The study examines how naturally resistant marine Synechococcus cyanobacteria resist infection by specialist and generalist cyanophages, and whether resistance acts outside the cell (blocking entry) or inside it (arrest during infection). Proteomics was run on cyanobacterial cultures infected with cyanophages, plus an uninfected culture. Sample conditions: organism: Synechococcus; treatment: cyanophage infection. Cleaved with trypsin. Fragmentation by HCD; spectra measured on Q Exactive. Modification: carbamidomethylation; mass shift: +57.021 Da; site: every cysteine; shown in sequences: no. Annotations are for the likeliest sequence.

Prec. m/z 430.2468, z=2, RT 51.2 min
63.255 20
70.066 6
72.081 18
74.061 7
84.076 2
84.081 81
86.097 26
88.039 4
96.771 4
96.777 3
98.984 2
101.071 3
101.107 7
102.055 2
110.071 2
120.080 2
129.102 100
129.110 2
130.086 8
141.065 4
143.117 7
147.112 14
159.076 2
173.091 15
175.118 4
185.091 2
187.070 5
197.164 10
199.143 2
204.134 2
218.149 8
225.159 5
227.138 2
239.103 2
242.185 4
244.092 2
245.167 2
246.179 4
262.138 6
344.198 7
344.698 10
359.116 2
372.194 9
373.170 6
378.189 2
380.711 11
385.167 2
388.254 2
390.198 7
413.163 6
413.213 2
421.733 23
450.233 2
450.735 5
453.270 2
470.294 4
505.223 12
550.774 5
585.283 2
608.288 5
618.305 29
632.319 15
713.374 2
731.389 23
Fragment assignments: 84.081 immonium K-17 | 86.097 immonium L/I | 88.039 immonium D | 101.071 immonium Q | 101.107 a1 | 129.102 y1-18 | 130.086 y1-17 | 147.112 y1 | 225.159 b2-17 | 227.138 b4-17^2 | 242.185 b2 | 262.138 y2 | 359.116 DQD internal | 373.170 y3-17 | 390.198 y3 | 421.733 parent-17^2 | 453.270 b4-17 | 470.294 b4 | 505.223 y4 | 618.305 y5 | 713.374 b6 | 731.389 y6
Assignment: KLIDQDK
Estimated confidence: 99%
Mods: none; Chemical formula: C37H66N10O13; Monoisotopic mass: 858.4811 Da; Precursor mass error: -2.4 ppm; Cleavages seen: 6 of 6